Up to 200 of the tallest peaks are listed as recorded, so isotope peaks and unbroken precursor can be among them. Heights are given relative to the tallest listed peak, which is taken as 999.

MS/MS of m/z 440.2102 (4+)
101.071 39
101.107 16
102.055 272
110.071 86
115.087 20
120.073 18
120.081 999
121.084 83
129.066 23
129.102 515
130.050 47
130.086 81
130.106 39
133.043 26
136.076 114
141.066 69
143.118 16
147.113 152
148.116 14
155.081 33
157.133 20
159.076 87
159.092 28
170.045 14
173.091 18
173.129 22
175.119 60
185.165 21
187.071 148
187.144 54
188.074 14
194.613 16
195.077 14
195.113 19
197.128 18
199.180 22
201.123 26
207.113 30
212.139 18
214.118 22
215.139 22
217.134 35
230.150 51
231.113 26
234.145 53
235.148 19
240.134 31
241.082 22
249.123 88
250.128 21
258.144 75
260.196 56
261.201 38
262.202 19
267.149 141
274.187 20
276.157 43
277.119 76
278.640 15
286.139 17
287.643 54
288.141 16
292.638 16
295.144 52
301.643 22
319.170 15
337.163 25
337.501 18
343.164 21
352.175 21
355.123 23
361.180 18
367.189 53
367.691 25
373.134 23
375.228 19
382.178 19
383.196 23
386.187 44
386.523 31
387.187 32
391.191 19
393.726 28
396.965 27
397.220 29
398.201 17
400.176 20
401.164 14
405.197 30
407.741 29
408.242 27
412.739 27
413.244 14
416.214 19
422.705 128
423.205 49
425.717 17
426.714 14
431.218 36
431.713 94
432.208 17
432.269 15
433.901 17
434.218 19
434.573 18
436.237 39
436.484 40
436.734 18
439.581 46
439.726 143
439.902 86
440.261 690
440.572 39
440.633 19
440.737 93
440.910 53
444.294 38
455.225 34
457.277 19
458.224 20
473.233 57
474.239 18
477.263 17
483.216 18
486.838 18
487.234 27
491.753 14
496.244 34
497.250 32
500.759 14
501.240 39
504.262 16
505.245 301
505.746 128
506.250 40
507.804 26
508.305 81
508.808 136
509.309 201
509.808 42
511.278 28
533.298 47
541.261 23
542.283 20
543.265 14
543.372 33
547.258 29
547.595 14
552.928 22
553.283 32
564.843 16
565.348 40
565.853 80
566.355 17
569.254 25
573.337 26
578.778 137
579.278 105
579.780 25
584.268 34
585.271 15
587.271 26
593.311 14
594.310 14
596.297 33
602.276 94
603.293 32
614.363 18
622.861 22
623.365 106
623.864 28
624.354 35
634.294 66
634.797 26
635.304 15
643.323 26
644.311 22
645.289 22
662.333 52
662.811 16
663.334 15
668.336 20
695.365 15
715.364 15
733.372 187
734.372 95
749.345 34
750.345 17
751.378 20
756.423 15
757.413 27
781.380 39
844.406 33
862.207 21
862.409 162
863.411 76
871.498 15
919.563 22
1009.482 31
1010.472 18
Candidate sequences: {"TKGEGEFFEAEKEEK": "near certain"}
Modifications: none
Monoisotopic mass: 1756.8156 Da
Matched intensity: 53%
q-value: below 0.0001
Peak identities: 101.11 (Imm-K), 102.06 (Imm-E), 120.08 (Imm-F), 121.08 (Imm-F+i), 129.10 (y(1)-H2O), 130.09 (y(1)-NH3), 130.11 (y(1)-H2O+i), 147.11 (y(1)), 148.12 (y(1)+i), 159.08 (int GE-CO), 187.07 (int GE), 188.07 (int GE+i), 212.14 (b(2)-H2O), 230.15 (b(2)), 249.12 (int EF-CO), 250.13 (int EF-CO+i), 258.14 (y(2)-H2O), 267.15 (y(4)²⁺), 276.16 (y(2)), 277.12 (int EF), 288.14 (y(7)³⁺), 292.64 (b(6)-H2O²⁺), 295.14 (int FF), 301.64 (b(6)²⁺), 337.16 (y(8)³⁺), 337.50 (y(8)³⁺+i), 367.19 (y(6)²⁺), 367.69 (y(6)²⁺+i), 373.13 (int GEGE), 386.19 (y(9)³⁺), 386.52 (y(9)³⁺+i), 387.19 (y(3)-H2O), 398.20 (b(4)-H2O), 405.20 (y(3)), 416.21 (b(4)), 422.71 (y(7)-H2O²⁺), 423.21 (y(7)-H2O²⁺+i), 431.71 (y(7)²⁺), 455.23 (b(5)-H2O), 458.22 (int EAEK), 473.23 (b(5)), 474.24 (b(5)+i), 496.24 (y(8)-H2O²⁺), 505.25 (y(8)²⁺), 505.75 (y(8)²⁺+i), 506.25 (y(8)²⁺+2i), 552.93 (y(14)³⁺), 578.78 (y(9)²⁺), 579.28 (y(9)²⁺+i), 579.78 (y(9)²⁺+2i), 584.27 (b(6)-H2O), 585.27 (b(6)-H2O+i), 602.28 (b(6)), 634.29 (y(10)-H2O²⁺), 634.80 (y(10)-H2O²⁺+i), 635.30 (y(10)-H2O²⁺+2i), 662.33 (y(5)), 662.81 (y(11)-H2O²⁺), 663.33 (y(5)+i), 715.36 (y(6)-H2O), 733.37 (y(6)), 734.37 (y(6)+i), 749.35 (b(7)), 750.35 (b(7)+i), 844.41 (y(7)-H2O), 862.41 (y(7)), 863.41 (y(7)+i), 1009.48 (y(8))

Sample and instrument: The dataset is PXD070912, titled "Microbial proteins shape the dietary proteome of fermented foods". Experimental condition: material: tempeh; extract: SDS lysate, S-Trap tryptic peptides. Proteins were cut into peptides with trypsin. Instrument = Orbitrap Exploris 480; fragmentation = HCD.